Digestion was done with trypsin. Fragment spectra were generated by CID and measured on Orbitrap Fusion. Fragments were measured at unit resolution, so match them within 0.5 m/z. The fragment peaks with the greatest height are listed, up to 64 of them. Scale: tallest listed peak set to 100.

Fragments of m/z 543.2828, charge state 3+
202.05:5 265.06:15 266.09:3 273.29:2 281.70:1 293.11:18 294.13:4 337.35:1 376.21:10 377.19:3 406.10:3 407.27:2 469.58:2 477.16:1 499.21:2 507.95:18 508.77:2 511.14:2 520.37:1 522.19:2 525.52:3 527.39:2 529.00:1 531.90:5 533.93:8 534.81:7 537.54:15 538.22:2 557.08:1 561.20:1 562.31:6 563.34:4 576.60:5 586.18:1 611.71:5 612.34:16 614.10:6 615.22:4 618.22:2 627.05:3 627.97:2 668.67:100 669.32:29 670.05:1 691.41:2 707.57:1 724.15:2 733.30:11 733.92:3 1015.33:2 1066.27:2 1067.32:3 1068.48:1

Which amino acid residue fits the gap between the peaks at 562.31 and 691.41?
gap=129.10; residue=glutamate (E); residue mass=129.04

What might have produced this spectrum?
YELAHPPEEWK[TMT6plex] (firm)

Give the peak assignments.
a2 at 265.06; b2 at 293.11; y1 at 376.21; y1 iso1 at 377.19; b3 at 406.10; b4 at 477.16; y6++ at 507.95; b9++ at 533.93; prec-H2O+++ at 537.54; y2 at 562.31; y8++ at 611.71; b5 at 614.10; y9++ at 668.67; y3 at 691.41; y10++ at 733.30

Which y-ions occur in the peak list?
y1, y2, y3, y6, y8, y9 and y10.

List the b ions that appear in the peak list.
b2, b3, b4, b5 and b9.